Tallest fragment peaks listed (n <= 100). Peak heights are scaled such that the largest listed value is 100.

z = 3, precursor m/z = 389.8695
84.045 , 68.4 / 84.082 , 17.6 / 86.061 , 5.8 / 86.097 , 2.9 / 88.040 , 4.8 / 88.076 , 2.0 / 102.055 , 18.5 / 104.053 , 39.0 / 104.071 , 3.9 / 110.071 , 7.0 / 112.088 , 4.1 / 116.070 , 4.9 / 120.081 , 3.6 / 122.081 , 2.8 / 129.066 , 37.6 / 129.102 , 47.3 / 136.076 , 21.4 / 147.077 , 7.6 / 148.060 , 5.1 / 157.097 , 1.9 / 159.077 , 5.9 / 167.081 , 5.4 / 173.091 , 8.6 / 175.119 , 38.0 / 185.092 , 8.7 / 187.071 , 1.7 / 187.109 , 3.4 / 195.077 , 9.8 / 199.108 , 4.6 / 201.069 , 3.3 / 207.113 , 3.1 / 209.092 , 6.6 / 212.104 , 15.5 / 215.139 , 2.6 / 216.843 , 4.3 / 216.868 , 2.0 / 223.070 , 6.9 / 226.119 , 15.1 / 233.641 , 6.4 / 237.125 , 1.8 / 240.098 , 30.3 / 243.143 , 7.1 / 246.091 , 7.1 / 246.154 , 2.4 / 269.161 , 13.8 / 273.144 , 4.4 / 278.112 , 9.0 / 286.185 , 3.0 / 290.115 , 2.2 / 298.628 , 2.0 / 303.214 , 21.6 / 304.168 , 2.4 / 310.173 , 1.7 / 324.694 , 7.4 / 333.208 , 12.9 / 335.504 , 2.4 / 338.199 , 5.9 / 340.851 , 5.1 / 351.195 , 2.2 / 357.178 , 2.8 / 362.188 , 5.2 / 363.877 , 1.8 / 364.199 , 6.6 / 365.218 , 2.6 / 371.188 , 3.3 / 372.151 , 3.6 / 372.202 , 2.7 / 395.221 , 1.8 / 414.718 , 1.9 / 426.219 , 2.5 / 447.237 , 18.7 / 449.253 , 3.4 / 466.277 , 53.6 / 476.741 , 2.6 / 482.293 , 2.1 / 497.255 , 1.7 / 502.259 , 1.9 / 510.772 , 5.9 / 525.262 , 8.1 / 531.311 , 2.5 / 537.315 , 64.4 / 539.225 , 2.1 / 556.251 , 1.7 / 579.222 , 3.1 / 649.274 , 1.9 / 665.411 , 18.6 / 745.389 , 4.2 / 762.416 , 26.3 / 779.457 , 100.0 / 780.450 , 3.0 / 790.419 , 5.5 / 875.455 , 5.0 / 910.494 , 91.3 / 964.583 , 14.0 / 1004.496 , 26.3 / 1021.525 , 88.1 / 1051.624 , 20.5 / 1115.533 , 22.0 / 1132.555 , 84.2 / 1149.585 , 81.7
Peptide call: EQMNKAYKR (prob. 99%)
Molecular formula: C49H82N16O15S
Mass error: +0.0 ppm
Share of listed intensity explained: 53%
Bond coverage: 7 of 8
Residues whose order the peaks leave open: E1-Q2
Fragment annotation: immonium E-H2O 84.05, immonium K-NH3 84.08, a1+ 102.06, immonium M 104.05, immonium R-NH3 112.09, immonium Y 136.08, y1+ 175.12, y3++ 233.64, b2-H2O+ 240.10, MN internal 246.09, y4++ 269.16, y2-NH3+ 286.19, y2+ 303.21, y7+++ 304.17, y5-NH3++ 324.69, y5++ 333.21, y7-NH3++ 447.24, y3-NH3+ 449.25, y3+ 466.28, y4+ 537.32, y5+ 665.41, y6+ 779.46, y7+ 910.49, y8-NH3+ 1021.53

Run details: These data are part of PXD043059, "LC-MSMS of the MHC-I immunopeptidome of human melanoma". Sample origin: Homo sapiens. Conditions of this sample: extract: MHC class I immunoprecipitated peptides. No protease step here; the peptides were measured undigested. Instrument | orbitrap.